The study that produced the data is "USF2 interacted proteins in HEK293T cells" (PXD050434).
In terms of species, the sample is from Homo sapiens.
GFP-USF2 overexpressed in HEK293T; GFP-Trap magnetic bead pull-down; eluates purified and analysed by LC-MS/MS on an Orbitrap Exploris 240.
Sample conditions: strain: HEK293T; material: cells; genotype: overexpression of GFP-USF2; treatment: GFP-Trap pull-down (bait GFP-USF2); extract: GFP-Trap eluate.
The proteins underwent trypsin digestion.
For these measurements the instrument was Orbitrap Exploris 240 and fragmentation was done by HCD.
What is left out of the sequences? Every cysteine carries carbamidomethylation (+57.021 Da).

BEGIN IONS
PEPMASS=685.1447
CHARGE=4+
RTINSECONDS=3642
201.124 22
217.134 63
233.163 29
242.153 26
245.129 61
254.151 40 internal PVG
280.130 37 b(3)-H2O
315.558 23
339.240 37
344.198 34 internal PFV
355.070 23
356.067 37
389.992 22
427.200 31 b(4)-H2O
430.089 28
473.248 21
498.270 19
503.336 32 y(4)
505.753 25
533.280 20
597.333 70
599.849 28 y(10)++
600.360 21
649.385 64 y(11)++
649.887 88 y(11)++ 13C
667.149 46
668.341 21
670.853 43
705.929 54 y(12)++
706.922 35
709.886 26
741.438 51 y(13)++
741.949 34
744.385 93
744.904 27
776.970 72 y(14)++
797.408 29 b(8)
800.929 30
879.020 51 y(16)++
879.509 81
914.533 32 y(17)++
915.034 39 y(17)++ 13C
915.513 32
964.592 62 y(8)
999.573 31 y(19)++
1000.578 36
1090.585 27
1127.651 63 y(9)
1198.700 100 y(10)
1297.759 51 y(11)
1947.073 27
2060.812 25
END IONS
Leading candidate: EAPFVPVGIAGFAAIVAYGLYKLKSR
Certainty: 0.90
Runners-up: none
Chemical formula: C132H205N31O32; Share of listed intensity explained: 47%; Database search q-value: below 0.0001; Source protein: HIG1 domain family member 1A, mitochondrial (HIGD1A, Q9Y241); Residues: 26-51; Species: Homo sapiens; Order taken from the database: E1-V7, G11-F12, G19-K22, L23-R26